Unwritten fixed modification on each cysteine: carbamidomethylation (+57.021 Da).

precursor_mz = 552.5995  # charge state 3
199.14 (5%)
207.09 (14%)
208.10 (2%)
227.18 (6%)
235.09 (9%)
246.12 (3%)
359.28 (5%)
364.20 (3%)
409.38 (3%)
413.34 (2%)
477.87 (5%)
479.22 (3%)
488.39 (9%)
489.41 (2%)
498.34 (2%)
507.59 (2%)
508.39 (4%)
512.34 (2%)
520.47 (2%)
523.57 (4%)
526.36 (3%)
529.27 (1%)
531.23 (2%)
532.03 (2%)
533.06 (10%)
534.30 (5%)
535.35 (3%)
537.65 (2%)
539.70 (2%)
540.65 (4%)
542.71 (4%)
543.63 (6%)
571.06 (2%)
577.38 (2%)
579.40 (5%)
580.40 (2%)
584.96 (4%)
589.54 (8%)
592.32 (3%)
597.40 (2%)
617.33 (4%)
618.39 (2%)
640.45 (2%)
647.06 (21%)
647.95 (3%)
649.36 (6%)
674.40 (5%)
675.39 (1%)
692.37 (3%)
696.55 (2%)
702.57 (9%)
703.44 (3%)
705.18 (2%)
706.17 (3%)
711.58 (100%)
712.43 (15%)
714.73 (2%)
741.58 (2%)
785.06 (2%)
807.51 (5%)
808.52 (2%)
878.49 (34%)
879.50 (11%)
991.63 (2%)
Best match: SFEDIKDFGEEIAR
Match confidence: 0.99
Modifications: none; Theoretical neutral mass: 1654.7839 Da; Precursor error: -4.3 ppm; Intensity explained: 56%; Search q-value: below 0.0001; Measured neutral mass: 1654.777 Da
Fragment matches: y2 at 246.12 | y3 at 359.28 | y4 at 488.39 | y5 at 617.33 | y6 at 674.40 | y9(2+) at 533.06 | y10(2+) at 589.54 | y11(2+) at 647.06 | y12(2+) at 711.58 | b2 at 235.09 | b3 at 364.20 | b4 at 479.22 | b5 at 592.32 | b10(2+) at 584.96 | b11(2+) at 649.36 | y12-H2O(2+) at 702.57 | a2 at 207.09 | a6 at 692.37 | y4 isotope at 489.41 | y6 isotope at 675.39

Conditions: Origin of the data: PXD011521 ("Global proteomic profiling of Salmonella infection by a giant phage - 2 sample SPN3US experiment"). The peptides result from digestion with trypsin. Instrument of acquisition: LTQ Orbitrap Velos. Low-resolution MS/MS; allow 0.5 m/z on fragment masses.